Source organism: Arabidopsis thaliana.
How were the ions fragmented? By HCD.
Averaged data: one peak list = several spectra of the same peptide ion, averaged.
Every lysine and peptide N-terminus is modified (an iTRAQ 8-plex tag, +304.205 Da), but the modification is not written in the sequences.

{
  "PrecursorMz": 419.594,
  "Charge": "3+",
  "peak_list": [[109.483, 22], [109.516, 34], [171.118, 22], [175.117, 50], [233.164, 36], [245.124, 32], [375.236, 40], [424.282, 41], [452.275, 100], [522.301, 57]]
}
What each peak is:
m/z 175.12: y1
m/z 245.12: y2-NH3
m/z 375.24: y3
m/z 424.28: a1
m/z 452.28: b1
m/z 522.30: y4
Matches:
1. FIGLFLSR 0.99
PTMs: only the fixed ones
Chemical formula: C54[13C]7H97N14[15N]O13
Matched intensity: 74%
Backbone bonds with an ion: 4 of 7
Species: Arabidopsis thaliana